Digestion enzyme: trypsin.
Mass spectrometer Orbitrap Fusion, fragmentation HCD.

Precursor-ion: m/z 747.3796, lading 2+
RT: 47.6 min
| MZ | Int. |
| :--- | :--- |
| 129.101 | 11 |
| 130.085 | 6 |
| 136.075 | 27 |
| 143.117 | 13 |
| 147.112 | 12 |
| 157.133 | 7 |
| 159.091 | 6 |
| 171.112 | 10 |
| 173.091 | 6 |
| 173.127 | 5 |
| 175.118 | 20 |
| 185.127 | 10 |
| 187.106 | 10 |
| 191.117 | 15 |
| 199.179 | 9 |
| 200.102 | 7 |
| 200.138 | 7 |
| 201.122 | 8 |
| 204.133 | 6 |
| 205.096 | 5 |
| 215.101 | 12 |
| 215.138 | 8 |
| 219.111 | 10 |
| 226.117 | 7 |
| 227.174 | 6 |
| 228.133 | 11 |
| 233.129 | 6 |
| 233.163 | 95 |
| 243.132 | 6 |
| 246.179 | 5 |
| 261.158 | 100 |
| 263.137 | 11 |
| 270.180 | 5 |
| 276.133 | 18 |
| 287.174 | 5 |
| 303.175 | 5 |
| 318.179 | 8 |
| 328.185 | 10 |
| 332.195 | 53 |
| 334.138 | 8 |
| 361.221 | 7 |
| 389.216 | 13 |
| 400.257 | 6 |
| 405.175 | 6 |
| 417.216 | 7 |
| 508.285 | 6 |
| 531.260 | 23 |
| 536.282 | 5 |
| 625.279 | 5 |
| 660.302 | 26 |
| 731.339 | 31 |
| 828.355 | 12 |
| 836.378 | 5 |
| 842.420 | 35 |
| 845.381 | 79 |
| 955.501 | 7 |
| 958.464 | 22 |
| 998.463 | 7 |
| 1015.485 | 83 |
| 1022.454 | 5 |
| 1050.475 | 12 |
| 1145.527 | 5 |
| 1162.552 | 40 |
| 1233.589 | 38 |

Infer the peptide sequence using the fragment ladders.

From precursor m/z 747.3796 and charge 2+, the neutral mass comes to 1492.745 Da.

y ladder (C-terminus first), start = water + proton (19.018):
y1 175.118: +156.100 = R
y2 303.175: +128.057 = Q
y3 417.216: +114.041 = N
y4 531.260: +114.044 = N
y5 660.302: +129.042 = E
y6 731.339: +71.037 = A
y7 845.381: +114.042 = N
y8 958.464: +113.083 = L/I
y9 1015.485: +57.021 = G
y10 1162.552: +147.067 = F
y11 1233.589: +71.037 = A
The last y ion falls 260.16 short of MH+, which corresponds to perhaps F + L/I (order unknown)

The b series goes from the N-terminus, and its starting value is a proton (1.007):
b2 261.158: +260.151 = perhaps F + L/I (order unknown)
b3 332.195: +71.037 = A
b5 536.282: +204.087 = perhaps F + G (order unknown)

Combined: {260.151}AFGLNAENNQR. These steps give only the mass of each gap. Read L as L or I.

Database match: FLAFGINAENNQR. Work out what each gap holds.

FL accounts for the 260.151 gap (calc. 260.152).
The whole peptide comes to 1492.742 Da, against 1492.745 measured.

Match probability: 0.99
Assignments: 175.118 -> y1; 303.175 -> y2; 417.216 -> y3; 531.260 -> y4; 660.302 -> y5; 731.339 -> y6; 845.381 -> y7; 958.464 -> y8; 1015.485 -> y9; 1162.552 -> y10; 1233.589 -> y11; 261.158 -> b2; 332.195 -> b3; 536.282 -> b5; 828.355 -> y7-NH3; 998.463 -> y9-NH3; 1145.527 -> y10-NH3; 233.163 -> a2; 508.285 -> a5; 143.117 -> int GI-CO; 157.133 -> int LA-CO; 171.112 -> int GI; 185.127 -> int LA; 191.117 -> int AF-CO; 200.138 -> int IN-CO; 205.096 -> int FG; 219.111 -> int AF; 228.133 -> int IN; 276.133 -> int AFG; 318.179 -> int FGI; 389.216 -> int LAFG